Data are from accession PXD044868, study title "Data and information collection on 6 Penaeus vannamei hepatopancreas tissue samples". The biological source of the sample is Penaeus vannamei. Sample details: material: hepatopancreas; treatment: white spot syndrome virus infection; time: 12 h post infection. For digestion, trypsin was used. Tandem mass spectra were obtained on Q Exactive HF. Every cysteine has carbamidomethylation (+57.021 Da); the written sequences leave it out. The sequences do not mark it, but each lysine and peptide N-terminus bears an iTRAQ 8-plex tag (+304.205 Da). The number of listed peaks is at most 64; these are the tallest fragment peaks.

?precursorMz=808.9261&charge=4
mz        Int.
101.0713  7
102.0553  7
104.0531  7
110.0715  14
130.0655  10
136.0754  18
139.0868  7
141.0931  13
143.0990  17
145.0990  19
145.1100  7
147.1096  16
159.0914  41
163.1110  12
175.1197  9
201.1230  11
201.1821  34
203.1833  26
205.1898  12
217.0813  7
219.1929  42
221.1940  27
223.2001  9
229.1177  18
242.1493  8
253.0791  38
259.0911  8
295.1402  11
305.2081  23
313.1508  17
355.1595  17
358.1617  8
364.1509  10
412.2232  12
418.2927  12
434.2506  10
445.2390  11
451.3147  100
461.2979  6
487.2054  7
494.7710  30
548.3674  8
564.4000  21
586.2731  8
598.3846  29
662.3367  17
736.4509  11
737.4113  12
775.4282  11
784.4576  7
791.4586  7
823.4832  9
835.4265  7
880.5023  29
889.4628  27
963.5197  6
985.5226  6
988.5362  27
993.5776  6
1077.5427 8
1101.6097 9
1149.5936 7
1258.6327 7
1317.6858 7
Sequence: ENNLNVITDFVPSQVSADNSWFK
ID confidence: confident
Modifications: only the fixed ones | Chemical formula: C131[13C]14H222N36[15N]2O45 | Calculated monoisotopic mass: 3231.6662 Da | Error: +2.8 ppm | Cleavages seen: 13 of 22 | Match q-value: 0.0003 | Order not fixed by the main ion series: T8-D9, F10-V11, P12-V15, S16-D18, N19-S20
Fragment matches: 451.3147 = y1, 598.3846 = y2, 784.4576 = y3, 985.5226 = y5, 1258.6327 = y8, 835.4265 = y12 2+, 434.2506 = b1, 662.3367 = b3, 775.4282 = b4, 889.4628 = b5, 988.5362 = b6, 1101.6097 = b7, 1317.6858 = b9, 295.1402 = int(PSQ-H2O), 313.1508 = int(PSQ), 364.1509 = int(TDF), 101.0713 = imm Q, 102.0553 = imm E, 159.0914 = imm W, 305.2081 = cleaved tag